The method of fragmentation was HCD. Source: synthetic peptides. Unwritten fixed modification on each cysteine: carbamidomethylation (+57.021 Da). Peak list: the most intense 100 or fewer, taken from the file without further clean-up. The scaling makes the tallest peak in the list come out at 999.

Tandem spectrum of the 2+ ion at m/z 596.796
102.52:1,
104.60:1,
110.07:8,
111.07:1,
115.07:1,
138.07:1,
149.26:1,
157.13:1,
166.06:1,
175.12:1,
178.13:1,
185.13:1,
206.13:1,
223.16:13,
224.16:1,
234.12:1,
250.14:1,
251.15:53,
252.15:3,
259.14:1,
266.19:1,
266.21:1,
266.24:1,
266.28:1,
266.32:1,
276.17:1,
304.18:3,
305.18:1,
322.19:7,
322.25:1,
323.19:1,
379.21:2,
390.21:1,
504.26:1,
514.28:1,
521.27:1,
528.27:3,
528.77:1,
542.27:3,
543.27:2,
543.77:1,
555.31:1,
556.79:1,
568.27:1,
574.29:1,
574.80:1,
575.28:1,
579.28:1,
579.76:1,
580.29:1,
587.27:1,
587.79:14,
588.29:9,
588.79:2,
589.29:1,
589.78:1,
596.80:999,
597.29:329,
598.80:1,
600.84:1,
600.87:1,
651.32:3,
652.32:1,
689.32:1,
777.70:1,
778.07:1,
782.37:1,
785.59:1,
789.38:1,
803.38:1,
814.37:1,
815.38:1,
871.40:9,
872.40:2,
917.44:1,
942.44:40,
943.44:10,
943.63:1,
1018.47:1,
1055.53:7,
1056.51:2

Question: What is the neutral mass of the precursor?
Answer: 1191.577 Da, from (m/z − 1.00728) × 2.

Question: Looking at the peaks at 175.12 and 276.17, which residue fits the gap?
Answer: For a gap of 101.05, the match is threonine (T), with residue mass 101.05.

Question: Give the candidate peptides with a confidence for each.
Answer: HLAGYFNNTR (99%)

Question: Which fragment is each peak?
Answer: 110.07 H immonium; 111.07 H immonium M+1; 157.13 internal LA-CO; 175.12 y1; 185.13 internal LA; 223.16 a2; 224.16 a2 M+1; 251.15 b2; 252.15 b2 M+1; 259.14 y2-NH3; 276.17 y2; 304.18 b3-H2O; 305.18 b3-H2O M+1; 322.19 b3; 323.19 b3 M+1; 379.21 b4; 390.21 y3; 504.26 y4; 528.27 y9++; 542.27 b5; 587.79 precursor-H2O++; 588.29 precursor-H2O++ M+1; 588.79 precursor-H2O++ M+2; 589.29 precursor-H2O++ M+3; 596.80 precursor++; 597.29 precursor++ M+1; 651.32 y5; 652.32 y5 M+1; 803.38 b7; 871.40 y7; 872.40 y7 M+1; 942.44 y8; 943.44 y8 M+1; 1018.47 b9; 1055.53 y9

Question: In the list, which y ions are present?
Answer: y1, y2, y3, y4, y5, y7, y8 and y9.

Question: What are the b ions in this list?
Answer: b2, b3, b4, b5, b7 and b9.

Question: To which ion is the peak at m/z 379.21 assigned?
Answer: You are looking at b4 at m/z 379.21, which corresponds to the first 4 residues (HLAG), charge 1+.